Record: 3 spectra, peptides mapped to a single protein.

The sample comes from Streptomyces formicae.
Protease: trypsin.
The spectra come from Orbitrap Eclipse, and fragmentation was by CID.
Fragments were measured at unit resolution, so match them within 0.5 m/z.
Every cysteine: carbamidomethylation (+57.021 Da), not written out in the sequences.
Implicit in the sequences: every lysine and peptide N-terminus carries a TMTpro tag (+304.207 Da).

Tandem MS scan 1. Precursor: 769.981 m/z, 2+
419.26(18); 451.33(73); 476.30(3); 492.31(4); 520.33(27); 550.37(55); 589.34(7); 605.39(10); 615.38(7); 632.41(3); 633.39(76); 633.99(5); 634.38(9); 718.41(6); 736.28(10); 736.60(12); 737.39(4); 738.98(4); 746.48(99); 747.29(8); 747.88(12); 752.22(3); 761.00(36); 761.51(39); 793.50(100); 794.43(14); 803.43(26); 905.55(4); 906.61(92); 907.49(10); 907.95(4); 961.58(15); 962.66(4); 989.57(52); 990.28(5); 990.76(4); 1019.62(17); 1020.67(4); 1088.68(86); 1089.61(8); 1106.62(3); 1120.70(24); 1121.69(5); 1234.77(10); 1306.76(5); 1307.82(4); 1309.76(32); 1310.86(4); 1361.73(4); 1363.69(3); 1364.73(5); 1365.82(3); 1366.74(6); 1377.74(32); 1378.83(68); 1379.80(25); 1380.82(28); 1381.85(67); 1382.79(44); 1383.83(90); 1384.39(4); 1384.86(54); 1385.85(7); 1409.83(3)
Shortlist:
#1 NTIIGWVK	0.99
Assigned peaks: y1 = 451.33, y2 = 550.37, y3 = 736.60, y4 = 793.50, y5 = 906.61, y6 = 1019.62, y7 = 1120.70, b1 = 419.26, b2 = 520.33, b3 = 633.39, b4 = 746.48, b5 = 803.43, b6 = 989.57, b7 = 1088.68, b3-H2O = 615.38, a2 = 492.31, a3 = 605.39, a6 = 961.58, prec-H2O++ = 761.00, b4 iso1 = 747.29, y4 iso1 = 794.43, y5 iso1 = 907.49, y6 iso1 = 1020.67, b7 iso1 = 1089.61, y7 iso1 = 1121.69

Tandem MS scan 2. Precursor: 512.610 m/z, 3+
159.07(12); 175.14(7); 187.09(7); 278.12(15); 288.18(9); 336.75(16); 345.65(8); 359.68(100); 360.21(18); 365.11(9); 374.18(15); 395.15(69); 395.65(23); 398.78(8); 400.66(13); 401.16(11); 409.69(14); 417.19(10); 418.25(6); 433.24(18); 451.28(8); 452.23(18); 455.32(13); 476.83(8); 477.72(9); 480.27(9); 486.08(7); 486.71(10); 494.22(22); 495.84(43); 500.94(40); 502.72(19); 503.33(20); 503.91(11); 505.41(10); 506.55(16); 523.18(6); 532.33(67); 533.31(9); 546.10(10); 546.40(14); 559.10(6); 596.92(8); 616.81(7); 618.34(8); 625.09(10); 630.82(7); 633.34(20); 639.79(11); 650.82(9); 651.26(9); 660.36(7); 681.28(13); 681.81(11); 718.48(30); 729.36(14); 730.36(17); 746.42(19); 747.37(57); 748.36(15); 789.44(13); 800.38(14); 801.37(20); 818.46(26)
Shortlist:
#1 QVWANSEEIR	0.99
Assigned peaks: y1 = 175.14, y2 = 288.18, y3 = 417.19, y4 = 546.40, y5 = 633.34, y6 = 747.37, y6++ = 374.18, y7 = 818.46, y7++ = 409.69, y8++ = 502.72, b1 = 433.24, b2 = 532.33, b3 = 718.48, b3++ = 359.68, b4 = 789.44, b5++ = 452.23, b6++ = 495.84, b8++ = 625.09, b9++ = 681.28, y6-NH3 = 730.36, imm. W = 159.07, b2 iso1 = 533.31, y6 iso1 = 748.36

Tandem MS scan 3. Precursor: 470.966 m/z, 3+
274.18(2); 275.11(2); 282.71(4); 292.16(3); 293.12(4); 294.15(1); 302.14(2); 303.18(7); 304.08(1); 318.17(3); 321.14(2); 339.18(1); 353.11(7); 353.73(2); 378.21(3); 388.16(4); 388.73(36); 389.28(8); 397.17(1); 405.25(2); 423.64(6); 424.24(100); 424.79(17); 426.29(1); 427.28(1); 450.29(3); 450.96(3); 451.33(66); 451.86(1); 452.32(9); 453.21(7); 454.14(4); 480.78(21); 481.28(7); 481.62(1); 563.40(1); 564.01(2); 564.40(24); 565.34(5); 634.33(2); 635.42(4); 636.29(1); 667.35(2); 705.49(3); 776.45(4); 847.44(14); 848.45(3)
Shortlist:
#1 ETVAAALK	0.99
Assigned peaks: y1 = 451.33, y2 = 564.40, y2++ = 282.71, y3 = 635.42, b4 = 705.49, b5 = 776.45, b5++ = 388.73, b6 = 847.44, b6++ = 424.24, y2 iso1 = 565.34, y3 iso1 = 636.29, b6 iso1 = 848.45

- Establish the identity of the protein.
  2',3'-cyclic-nucleotide 2'-phosphodiesterase (KY5_1974, A0A291Q5V7).

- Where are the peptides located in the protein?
  ETVAAALK (404-411), QVWANSEEIR (558-567), NTIIGWVK (568-575).

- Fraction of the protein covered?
  Residue count: 26 covered of 600 total (4%).